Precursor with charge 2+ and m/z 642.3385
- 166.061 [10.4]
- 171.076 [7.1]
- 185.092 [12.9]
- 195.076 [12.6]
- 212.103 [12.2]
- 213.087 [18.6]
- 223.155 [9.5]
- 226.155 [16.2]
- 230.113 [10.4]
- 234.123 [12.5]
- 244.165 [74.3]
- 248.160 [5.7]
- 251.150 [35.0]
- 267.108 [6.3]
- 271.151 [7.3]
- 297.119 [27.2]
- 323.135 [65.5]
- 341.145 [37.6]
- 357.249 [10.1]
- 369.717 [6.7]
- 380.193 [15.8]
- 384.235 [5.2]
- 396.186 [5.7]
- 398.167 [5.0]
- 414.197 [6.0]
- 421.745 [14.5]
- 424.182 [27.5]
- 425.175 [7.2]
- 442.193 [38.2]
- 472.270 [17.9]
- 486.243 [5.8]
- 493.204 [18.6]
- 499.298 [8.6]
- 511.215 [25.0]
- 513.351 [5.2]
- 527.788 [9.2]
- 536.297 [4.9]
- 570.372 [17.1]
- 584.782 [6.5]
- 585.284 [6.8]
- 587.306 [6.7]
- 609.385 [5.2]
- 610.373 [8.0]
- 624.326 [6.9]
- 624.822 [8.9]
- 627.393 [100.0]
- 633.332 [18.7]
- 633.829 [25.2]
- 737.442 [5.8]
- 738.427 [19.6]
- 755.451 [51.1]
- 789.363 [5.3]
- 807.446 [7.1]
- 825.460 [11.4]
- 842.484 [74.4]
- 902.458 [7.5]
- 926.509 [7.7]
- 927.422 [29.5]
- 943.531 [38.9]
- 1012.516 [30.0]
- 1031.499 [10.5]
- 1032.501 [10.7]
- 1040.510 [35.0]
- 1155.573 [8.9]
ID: [Gln->pyro-Glu]-QTQTSQGGRLPK
Est. probability: 99%
PTMs: cyclisation to pyroglutamate on the N-terminus; Error: -0.4 ppm; Intensity explained: 77%; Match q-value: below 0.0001; Protein: Large ribosomal subunit protein uL24 (rplX, Q5LW47); Position in protein: 49-60; Neutral mass: 1282.662 Da
What each peak is: {"a2": 185.09, "b2-18": 195.08, "int TQ-18": 212.10, "b2": 213.09, "y2-18": 226.16, "int TQ": 230.11, "y2": 244.17, "int GGR": 271.15, "b3-18": 323.14, "b3": 341.15, "y3": 357.25, "y7-17^2+": 369.72, "int GGRL": 384.24, "a4": 414.20, "y8^2+": 421.75, "b4-18": 424.18, "b4": 442.19, "y9^2+": 472.27, "b5-18": 511.22, "y4": 513.35, "y10-17^2+": 527.79, "y10^2+": 536.30, "y5": 570.37, "y6-17": 610.37, "y6": 627.39, "precursor-18^2+": 633.33, "precursor-17^2+": 633.83, "y7-17": 738.43, "y7": 755.45, "y8-17": 825.46, "y8": 842.48, "y9-17": 926.51, "b9": 927.42, "y9": 943.53, "a10": 1012.52, "b10": 1040.51}

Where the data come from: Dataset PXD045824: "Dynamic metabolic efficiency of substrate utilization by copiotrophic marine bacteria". Species listed for the study: Alteromonas macleodii and Ruegeria pomeroyi DSS-3. The sample: strain: DSS-3; material: cells; medium: glucose + acetate. Proteolysis was carried out with trypsin. The measurements were made on Orbitrap Fusion.